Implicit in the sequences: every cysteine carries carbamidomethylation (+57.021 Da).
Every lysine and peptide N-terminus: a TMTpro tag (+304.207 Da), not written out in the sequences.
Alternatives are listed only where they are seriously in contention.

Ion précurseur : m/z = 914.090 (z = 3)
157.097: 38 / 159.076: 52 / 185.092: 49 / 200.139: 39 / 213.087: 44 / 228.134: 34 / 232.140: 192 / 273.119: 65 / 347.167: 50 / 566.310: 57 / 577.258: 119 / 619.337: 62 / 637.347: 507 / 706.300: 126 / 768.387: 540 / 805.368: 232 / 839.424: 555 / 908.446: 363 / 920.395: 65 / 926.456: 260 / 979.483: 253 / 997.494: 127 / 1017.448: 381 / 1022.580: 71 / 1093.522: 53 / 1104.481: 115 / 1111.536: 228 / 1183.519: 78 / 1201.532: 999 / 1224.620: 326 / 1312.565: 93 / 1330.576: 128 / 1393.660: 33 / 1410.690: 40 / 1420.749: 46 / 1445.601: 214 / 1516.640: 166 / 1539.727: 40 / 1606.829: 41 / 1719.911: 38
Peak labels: {"y11": 1201.532, "b6": 839.424, "b5": 768.387, "b4": 637.347, "y9": 1017.448, "b7-18": 908.446, "b10": 1224.620, "b7": 926.456, "b8-18": 979.483, "y7": 805.368, "b9": 1111.536, "y13": 1445.601, "y2": 232.140, "y14": 1516.640, "y12": 1330.576, "b8": 997.494, "y6": 706.300, "y5": 577.258, "y10": 1104.481, "y12-18": 1312.565, "y11-18": 1183.519, "int. SAN": 273.119, "y8": 920.395, "b4-18": 619.337, "b3": 566.310, "b9-18": 1093.522, "int. SA": 159.076, "y3": 347.167, "int. PS": 185.092, "int. PD": 213.087, "b12": 1410.690, "b13": 1539.727, "int. NL-28": 200.139, "int. PS-28": 157.097, "int. NL": 228.134, "b12-17": 1393.660}
Sequences that fit: {"SSSAMASANLADEPSPDVETEDGR": "confident, 99%"}
Molecular formula: C104[13C]7H179N29[15N]2O47S; Calculated monoisotopic mass: 2739.2466 Da; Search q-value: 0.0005; Protein's organism: Rattus norvegicus

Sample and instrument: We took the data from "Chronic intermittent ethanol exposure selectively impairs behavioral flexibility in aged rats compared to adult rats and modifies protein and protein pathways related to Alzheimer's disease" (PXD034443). The sample originates from Rattus norvegicus. For digestion, trypsin was used. Instrument used: Q Exactive HF.